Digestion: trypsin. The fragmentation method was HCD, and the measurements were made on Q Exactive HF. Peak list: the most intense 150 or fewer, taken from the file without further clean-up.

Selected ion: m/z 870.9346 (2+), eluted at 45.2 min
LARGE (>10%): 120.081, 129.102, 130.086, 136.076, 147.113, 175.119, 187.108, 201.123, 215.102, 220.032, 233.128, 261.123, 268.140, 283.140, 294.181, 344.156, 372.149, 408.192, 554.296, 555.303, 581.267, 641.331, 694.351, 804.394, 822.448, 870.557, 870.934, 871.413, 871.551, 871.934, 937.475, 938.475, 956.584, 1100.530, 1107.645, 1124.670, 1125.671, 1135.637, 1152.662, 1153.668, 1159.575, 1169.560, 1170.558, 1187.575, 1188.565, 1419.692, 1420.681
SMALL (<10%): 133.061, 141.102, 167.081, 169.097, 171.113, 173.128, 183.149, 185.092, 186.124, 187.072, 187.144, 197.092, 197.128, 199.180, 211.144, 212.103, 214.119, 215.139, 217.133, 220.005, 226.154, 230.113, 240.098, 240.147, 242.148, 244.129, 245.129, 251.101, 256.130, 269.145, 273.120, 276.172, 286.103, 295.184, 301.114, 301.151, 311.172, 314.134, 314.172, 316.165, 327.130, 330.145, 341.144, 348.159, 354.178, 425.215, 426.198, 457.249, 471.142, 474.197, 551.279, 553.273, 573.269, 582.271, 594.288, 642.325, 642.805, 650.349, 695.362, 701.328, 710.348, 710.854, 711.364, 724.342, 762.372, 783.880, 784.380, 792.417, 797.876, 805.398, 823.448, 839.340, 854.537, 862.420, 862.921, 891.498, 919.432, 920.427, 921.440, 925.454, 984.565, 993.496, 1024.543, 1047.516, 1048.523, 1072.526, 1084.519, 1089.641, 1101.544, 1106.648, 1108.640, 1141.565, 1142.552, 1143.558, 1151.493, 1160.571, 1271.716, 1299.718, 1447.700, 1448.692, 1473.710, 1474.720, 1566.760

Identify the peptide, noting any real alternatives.
[Gln->pyro-Glu]-QRPSEIKDYSPYFK (very strong)

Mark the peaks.
120.081	Imm-F
129.102	y1-H2O
130.086	y1-NH3
136.076	Imm-Y
147.113	y1
240.147	a2
268.140	b2
269.145	b2 M+1
276.172	y2-H2O
294.181	y2
295.184	y2 M+1
314.134	int. PSE
408.192	int. PYF
457.249	y3
553.273	a5
554.296	y4
555.303	y4 M+1
581.267	b5
582.271	b5 M+1
594.288	b10++
641.331	y5
642.805	b11++
694.351	b6
724.342	b12++
797.876	b13++
804.394	y6
805.398	y6 M+1
822.448	b7
823.448	b7 M+1
862.420	p-NH3++
862.921	p-NH3++ M+1
870.934	p++
919.432	y7
937.475	b8
938.475	b8 M+1
1047.516	y8
1048.523	y8 M+1
1100.530	b9
1159.575	a10
1160.571	a10 M+1
1169.560	b10-H2O
1170.558	b10-H2O M+1
1187.575	b10
1419.692	a12
1447.700	b12
1448.692	b12 M+1
1473.710	y12
1474.720	y12 M+1

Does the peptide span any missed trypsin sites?
Count: 1. Location: after K7.

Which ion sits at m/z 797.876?
At m/z 797.876 the ion is b13++, which denotes the first 13 residues (QRPSEIKDYSPYF), charge 2+.

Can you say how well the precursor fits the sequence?
The computed m/z is 870.9332; the error is therefore +1.6 ppm.